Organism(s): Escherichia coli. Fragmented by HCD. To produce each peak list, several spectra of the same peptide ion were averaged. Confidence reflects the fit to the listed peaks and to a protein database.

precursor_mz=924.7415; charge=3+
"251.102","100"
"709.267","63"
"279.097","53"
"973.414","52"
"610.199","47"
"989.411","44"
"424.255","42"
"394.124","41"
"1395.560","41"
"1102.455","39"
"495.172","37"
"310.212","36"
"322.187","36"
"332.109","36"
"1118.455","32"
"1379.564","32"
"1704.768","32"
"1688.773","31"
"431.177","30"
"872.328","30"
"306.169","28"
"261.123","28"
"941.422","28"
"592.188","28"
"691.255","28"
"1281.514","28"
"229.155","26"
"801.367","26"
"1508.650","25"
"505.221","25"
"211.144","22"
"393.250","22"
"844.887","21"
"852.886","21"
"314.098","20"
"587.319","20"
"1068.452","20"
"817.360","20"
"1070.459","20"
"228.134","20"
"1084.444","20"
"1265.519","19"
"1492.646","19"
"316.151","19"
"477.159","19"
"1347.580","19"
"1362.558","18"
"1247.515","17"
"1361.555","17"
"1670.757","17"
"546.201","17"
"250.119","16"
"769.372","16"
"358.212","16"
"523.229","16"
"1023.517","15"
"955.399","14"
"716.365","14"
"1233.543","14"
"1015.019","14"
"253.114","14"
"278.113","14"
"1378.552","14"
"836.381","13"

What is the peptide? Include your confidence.
- DYDTDVYPVPVINYEGDNFW[Trioxidation]FR: 99%

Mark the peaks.
228.134 -> internal IN | 250.119 -> internal NY-CO | 251.102 -> a2 | 261.123 -> internal YP | 278.113 -> internal NY | 279.097 -> b2 | 310.212 -> internal PVI | 314.098 -> internal DTD-H2O | 316.151 -> internal TDV | 322.187 -> y2 | 332.109 -> internal DTD | 393.250 -> internal PVPV | 394.124 -> b3 | 424.255 -> internal PVIN | 431.177 -> internal DTDV | 477.159 -> b4-H2O | 495.172 -> b4 | 587.319 -> internal PVINY | 592.188 -> b5-H2O | 610.199 -> b5 | 691.255 -> b6-H2O | 709.267 -> b6 | 716.365 -> internal PVINYE | 817.360 -> y5 | 852.886 -> y13²⁺ | 872.328 -> b7 | 989.411 -> y7 | 1068.452 -> b9 | 1118.455 -> y8 | 1281.514 -> y9 | 1395.560 -> y10 | 1508.650 -> y11 | 1704.768 -> y13

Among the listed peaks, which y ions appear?
y2, y5, y7, y8, y9, y10, y11 and y13.

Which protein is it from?
MltA-interacting protein (mipA, P0A908), residues 41 to 62.

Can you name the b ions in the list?
b2, b3, b4, b5, b6, b7 and b9.

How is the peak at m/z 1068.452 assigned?
m/z 1068.452 is identified as b9, representing the first 9 residues (DYDTDVYPV), charge 1+.